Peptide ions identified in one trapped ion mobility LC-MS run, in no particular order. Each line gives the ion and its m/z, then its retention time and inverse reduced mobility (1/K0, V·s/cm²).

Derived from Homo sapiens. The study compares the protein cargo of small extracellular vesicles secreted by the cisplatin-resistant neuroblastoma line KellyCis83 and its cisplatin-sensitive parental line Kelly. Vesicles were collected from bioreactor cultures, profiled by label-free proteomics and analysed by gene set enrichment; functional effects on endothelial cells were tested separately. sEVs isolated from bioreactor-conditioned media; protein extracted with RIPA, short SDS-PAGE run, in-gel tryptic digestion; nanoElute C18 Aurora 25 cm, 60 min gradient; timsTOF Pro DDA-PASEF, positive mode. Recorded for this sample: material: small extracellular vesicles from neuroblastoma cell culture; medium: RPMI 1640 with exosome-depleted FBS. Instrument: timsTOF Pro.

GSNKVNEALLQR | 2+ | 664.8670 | 14.8 min | 0.978
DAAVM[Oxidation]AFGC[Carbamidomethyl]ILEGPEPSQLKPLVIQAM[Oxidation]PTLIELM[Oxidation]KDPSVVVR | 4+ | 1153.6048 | 55.5 min | 1.262
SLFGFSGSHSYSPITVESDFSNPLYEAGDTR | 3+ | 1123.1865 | 49.7 min | 1.081
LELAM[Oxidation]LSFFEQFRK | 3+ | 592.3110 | 47.8 min | 0.874
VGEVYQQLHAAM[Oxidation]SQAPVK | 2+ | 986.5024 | 25.4 min | 1.225
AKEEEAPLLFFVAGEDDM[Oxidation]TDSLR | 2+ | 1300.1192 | 48.7 min | 1.318
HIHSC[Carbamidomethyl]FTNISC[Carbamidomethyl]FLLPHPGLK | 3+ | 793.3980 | 38.0 min | 1.018
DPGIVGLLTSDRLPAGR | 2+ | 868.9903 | 43.0 min | 1.158
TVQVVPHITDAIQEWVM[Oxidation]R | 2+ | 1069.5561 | 46.6 min | 1.244
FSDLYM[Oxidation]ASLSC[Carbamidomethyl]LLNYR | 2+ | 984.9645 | 51.3 min | 1.183
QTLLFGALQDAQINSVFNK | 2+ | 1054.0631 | 52.8 min | 1.232
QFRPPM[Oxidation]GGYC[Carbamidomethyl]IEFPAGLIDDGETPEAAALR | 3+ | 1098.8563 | 48.2 min | 1.074
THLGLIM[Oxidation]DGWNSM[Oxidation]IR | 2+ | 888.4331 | 32.8 min | 1.099
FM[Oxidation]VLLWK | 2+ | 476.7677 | 48.4 min | 0.834
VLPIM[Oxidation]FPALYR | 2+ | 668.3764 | 48.0 min | 0.970
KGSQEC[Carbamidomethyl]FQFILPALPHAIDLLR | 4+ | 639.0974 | 53.7 min | 0.961
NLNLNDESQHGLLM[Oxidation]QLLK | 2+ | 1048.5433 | 41.6 min | 1.209
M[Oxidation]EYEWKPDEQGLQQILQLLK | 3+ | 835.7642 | 57.2 min | 0.934
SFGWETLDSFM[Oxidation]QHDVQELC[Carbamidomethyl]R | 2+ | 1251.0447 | 43.5 min | 1.285
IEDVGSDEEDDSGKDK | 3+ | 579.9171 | 10.4 min | 0.840
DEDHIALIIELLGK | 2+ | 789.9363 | 54.8 min | 1.049
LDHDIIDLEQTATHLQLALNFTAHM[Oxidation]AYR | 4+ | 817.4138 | 51.5 min | 1.039
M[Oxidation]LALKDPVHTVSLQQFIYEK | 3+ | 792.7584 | 39.9 min | 0.968
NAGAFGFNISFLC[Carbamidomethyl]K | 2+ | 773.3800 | 49.7 min | 1.033
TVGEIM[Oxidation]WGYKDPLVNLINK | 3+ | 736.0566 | 46.5 min | 0.894
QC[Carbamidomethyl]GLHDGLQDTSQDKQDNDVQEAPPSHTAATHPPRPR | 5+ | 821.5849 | 14.4 min | 1.010
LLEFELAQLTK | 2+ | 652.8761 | 45.9 min | 0.965
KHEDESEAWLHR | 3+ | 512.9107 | 11.6 min | 0.791
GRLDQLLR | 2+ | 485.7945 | 22.3 min | 0.849
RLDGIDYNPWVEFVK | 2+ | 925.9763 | 46.1 min | 1.141
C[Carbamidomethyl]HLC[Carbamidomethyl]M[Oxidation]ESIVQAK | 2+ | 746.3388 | 15.0 min | 1.056
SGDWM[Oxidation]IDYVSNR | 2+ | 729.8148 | 29.7 min | 0.983
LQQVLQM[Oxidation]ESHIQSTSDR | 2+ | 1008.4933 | 18.7 min | 1.192
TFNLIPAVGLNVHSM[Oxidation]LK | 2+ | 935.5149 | 42.6 min | 1.241
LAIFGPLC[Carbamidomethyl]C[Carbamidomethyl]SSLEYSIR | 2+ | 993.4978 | 50.2 min | 1.176
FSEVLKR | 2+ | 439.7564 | 12.5 min | 0.803
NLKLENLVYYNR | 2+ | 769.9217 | 32.2 min | 1.053
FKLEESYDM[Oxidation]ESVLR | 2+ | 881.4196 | 29.8 min | 1.101
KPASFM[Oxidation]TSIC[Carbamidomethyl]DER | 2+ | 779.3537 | 16.0 min | 1.015
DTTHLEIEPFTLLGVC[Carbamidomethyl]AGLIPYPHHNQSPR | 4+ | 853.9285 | 51.6 min | 1.011
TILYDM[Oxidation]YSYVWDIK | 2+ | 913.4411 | 47.5 min | 1.140
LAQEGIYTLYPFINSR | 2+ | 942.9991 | 48.2 min | 1.144
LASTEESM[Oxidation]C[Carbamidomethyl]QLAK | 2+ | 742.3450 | 13.9 min | 0.992
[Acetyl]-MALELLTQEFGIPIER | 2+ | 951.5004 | 54.2 min | 1.153
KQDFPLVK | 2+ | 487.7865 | 17.7 min | 0.840
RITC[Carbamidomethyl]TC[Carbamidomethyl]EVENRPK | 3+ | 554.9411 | 9.4 min | 0.838
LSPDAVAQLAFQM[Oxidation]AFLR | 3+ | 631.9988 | 55.6 min | 0.893
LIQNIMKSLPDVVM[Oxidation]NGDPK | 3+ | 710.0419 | 37.9 min | 0.941
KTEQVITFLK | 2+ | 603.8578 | 26.0 min | 0.944
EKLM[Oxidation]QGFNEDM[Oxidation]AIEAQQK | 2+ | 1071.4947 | 20.1 min | 1.182
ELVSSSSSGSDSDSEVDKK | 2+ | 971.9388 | 11.0 min | 1.177
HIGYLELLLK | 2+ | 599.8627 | 41.9 min | 0.907
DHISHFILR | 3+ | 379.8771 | 19.8 min | 0.755
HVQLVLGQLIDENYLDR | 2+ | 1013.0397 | 45.8 min | 1.205
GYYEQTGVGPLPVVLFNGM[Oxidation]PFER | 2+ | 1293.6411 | 54.3 min | 1.295
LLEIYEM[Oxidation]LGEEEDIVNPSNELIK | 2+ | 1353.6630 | 52.9 min | 1.339
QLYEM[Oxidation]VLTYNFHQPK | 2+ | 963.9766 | 34.0 min | 1.215
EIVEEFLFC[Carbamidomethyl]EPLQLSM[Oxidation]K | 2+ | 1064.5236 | 53.8 min | 1.187
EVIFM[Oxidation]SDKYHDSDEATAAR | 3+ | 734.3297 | 18.1 min | 0.924
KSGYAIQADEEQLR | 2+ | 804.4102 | 18.8 min | 1.059
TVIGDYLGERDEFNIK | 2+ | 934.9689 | 37.3 min | 1.208
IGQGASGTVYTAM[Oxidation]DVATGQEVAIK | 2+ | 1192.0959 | 32.3 min | 1.250